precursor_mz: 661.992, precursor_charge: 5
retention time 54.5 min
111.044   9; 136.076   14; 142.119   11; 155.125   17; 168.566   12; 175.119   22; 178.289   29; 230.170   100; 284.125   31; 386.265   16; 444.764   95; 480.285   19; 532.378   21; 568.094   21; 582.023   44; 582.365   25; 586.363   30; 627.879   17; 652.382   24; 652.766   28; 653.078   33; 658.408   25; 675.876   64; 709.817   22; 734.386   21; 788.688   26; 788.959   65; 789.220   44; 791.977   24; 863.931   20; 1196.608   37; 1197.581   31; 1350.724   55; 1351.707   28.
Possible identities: {"[TMT6plex]-GK[TMT6plex]EDALVTK[TMT6plex]NLVPGESVYGEK[TMT6plex]R": 0.90}
Modifications: a TMT 6/10/11-plex tag on the N-terminus, a TMT 6/10/11-plex tag on K2, a TMT 6/10/11-plex tag on K9 and a TMT 6/10/11-plex tag on K21 | Molecular formula: C136[13C]16H253N33[15N]4O43 | Monoisotopic mass: 3304.9166 Da | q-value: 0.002 | Order not shown by the fragments: G1-D4, L6-V7, T8-N10, L11-V12, P13-E20
Peak annotations: immonium Y = 136.08 | y1 = 175.12 | intact tag = 230.17 | int PGE = 284.13 | b4++ = 444.76 | b5++ = 480.29 | y2 = 532.38 | b10+++ = 582.02 | b7++ = 586.36 | b8-H2O++ = 627.88 | y10++ = 675.88 | y10 = 1350.72

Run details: The study's record names Homo sapiens and Rattus norvegicus. Protein cleavage by Arg-C. Instrument: Orbitrap Fusion Lumos (fragmentation by HCD).